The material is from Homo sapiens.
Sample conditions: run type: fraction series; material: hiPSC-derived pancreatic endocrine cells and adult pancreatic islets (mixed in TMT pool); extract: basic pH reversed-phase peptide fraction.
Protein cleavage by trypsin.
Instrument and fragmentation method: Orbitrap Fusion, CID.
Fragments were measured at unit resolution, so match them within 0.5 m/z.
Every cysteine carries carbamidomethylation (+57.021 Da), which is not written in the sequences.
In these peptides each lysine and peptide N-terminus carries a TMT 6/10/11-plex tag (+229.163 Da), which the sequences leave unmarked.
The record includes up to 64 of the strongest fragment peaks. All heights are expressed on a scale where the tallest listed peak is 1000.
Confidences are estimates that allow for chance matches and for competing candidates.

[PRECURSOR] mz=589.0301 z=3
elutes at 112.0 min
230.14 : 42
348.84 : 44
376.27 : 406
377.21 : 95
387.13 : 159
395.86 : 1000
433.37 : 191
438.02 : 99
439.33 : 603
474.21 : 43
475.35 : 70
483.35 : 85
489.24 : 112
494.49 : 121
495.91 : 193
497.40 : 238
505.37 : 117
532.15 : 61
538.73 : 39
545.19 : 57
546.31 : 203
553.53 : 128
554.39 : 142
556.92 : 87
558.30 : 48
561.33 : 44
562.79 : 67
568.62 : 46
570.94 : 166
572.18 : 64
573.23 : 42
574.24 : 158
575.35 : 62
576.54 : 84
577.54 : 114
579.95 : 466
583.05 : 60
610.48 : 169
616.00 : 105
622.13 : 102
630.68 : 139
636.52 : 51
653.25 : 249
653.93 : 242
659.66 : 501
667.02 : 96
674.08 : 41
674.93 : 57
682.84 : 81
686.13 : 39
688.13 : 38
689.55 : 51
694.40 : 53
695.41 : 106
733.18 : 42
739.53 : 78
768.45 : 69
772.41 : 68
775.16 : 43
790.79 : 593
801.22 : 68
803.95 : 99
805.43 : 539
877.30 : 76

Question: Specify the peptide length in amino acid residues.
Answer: A total of 11 residues.

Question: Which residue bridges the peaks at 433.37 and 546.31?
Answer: The gap comes to 112.94. The residue that fits is leucine or isoleucine (L/I), residue mass 113.08.

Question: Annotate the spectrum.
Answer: 376.27 -> y1+ | 433.37 -> y2+ | 546.31 -> y3+ | 659.66 -> y4+ | 387.13 -> y5++ | 497.40 -> b6++ | 610.48 -> b8++ | 667.02 -> b9++ | 695.41 -> b10++ or y10++

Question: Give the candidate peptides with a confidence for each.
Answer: FYRAPEIIIGK - near certain

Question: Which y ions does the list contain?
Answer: y1, y2, y3, y4 and y5.

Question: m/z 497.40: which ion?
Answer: The peak at m/z 497.40 belongs to b6++, i.e. the first 6 residues (FYRAPE), charge 2+.

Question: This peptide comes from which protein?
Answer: Serine/threonine-protein kinase PRP4 homolog (PRP4K, Q13523), residues 854 to 864.

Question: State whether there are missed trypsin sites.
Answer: The chain stayed uncut after R3, which makes 1.